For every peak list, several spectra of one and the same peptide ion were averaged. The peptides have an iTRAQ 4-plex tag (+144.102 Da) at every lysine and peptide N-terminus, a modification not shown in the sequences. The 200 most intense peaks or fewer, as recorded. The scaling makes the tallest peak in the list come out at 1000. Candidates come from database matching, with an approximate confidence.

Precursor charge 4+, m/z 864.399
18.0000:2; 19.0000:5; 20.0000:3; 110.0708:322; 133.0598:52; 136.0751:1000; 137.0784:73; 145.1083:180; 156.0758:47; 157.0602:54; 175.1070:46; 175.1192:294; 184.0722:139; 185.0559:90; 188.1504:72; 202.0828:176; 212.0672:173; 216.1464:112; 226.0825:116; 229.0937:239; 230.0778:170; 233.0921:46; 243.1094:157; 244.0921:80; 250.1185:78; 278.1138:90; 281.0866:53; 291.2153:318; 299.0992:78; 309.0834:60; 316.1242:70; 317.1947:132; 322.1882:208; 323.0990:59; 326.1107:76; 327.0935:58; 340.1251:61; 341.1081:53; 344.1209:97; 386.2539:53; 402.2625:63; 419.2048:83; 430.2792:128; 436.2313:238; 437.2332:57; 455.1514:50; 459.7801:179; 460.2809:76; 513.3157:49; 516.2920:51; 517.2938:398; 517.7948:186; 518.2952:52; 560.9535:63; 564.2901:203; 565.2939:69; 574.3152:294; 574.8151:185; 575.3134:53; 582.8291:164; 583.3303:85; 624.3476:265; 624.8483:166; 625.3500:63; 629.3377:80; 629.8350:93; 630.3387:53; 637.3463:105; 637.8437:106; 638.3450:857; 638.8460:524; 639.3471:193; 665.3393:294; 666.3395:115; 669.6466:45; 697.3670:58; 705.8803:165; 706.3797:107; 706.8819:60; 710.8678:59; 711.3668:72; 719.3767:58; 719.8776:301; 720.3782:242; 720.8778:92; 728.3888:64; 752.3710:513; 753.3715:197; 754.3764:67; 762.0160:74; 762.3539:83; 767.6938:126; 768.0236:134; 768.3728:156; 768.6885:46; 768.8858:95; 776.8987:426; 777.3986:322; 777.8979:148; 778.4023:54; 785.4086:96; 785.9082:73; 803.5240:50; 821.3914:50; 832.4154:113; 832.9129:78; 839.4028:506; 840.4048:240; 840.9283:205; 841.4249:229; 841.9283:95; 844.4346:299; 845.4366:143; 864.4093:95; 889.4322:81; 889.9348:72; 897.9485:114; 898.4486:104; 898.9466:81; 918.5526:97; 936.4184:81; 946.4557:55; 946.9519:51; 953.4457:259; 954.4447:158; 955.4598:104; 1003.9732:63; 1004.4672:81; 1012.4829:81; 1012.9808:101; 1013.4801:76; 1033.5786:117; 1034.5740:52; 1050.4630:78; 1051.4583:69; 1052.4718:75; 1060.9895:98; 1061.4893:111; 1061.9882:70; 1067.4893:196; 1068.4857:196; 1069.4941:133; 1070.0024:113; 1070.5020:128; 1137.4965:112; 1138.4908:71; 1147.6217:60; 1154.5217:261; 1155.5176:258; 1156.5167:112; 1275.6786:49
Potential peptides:
- ATITKDDNQYNQNNDNYSNNSSTQNFR: confident
Modified residues: only the fixed ones; Molecular formula: C136[13C]6H216N44[15N]2O55; Calculated mass: 3453.5661 Da; Share of listed intensity explained: 76%; Bond coverage: 23 of 26
Peak labels: 136.0751 -> Y immonium, 638.3450 -> b9(2+), 638.8460 -> b9(2+)+i, 752.3710 -> y6, 839.4028 -> y7, 776.8987 -> b11(2+), 517.2938 -> b7(2+), 777.3986 -> b11(2+)+i, 719.8776 -> b10(2+), 665.3393 -> y5, 175.1192 -> y1, 574.3152 -> b8(2+), 1154.5217 -> y10, 953.4457 -> y8, 1155.5176 -> y10+i, 720.3782 -> b10(2+)+i, 840.4048 -> y7+i, 229.0937 -> int NN, 436.2313 -> y3, 841.4249 -> b12(2+)+i, 322.1882 -> y2, 840.9283 -> b12(2+), 564.2901 -> y4, 753.3715 -> y6+i, 1067.4893 -> y9, 1068.4857 -> y9+i, 639.3471 -> b9(2+)+2i, 517.7948 -> b7(2+)+i, 574.8151 -> b8(2+)+i, 145.1083 -> cleaved tag, 459.7801 -> b6(2+), 202.0828 -> int SN, 230.0778 -> int DN, 954.4447 -> y8+i, 243.1094 -> int NQ, 777.8979 -> b11(2+)+2i, 184.0722 -> int SN-H2O, 1069.4941 -> y9+2i, 317.1947 -> b2, 1070.5020 -> y9+3i, 430.2792 -> b3, 1033.5786 -> b7, 666.3395 -> y5+i, 897.9485 -> b13(2+), 832.4154 -> b12-NH3(2+), 216.1464 -> b1, 1137.4965 -> y10-NH3, 1156.5167 -> y10+2i, 1061.4893 -> b16-NH3(2+)+i, 898.4486 -> b13(2+)+i, 955.4598 -> y8+2i, 1012.9808 -> b15(2+)+i, 1060.9895 -> b16-NH3(2+), 344.1209 -> int NND, 918.5526 -> b6, 841.9283 -> b12(2+)+2i, 864.4093 -> precursor(4+), 629.8350 -> b9-NH3(2+), 720.8778 -> b10(2+)+2i, 278.1138 -> int YN, 419.2048 -> y3-NH3, 1004.4672 -> b15-NH3(2+)+i, 898.9466 -> b13(2+)+2i, 889.4322 -> b13-NH3(2+), 1012.4829 -> b15(2+), 936.4184 -> y8-NH3, 629.3377 -> b9-H2O(2+), 832.9129 -> b12-NH3(2+)+i, 250.1185 -> int YN-CO, 1050.4630 -> y9-NH3, 460.2809 -> b6(2+)+i, 1013.4801 -> b15(2+)+2i, 1052.4718 -> y9-NH3+2i, 137.0784 -> Y immonium+i, 889.9348 -> b13-NH3(2+)+i, 188.1504 -> a1, 711.3668 -> b10-NH3(2+), 1138.4908 -> y10-NH3+i, 316.1242 -> int SNN, 1061.9882 -> b16-NH3(2+)+2i, 565.2939 -> y4+i, 1051.4583 -> y9-NH3+i, 754.3764 -> y6+2i, 1003.9732 -> b15-NH3(2+), 402.2625 -> b5(2+), 1147.6217 -> b8, 710.8678 -> b10-H2O(2+), 437.2332 -> y3+i, 946.4557 -> b14-NH3(2+), 778.4023 -> b11(2+)+3i, 630.3387 -> b9-NH3(2+)+i, 575.3134 -> b8(2+)+2i, 1034.5740 -> b7+i, 518.2952 -> b7(2+)+2i, 946.9519 -> b14-NH3(2+)+i, 803.5240 -> b5, 821.3914 -> y7-H2O, 513.3157 -> b4-H2O, 1275.6786 -> b9

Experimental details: The analysed material came from Plasmodium falciparum. The data were collected using HCD fragmentation.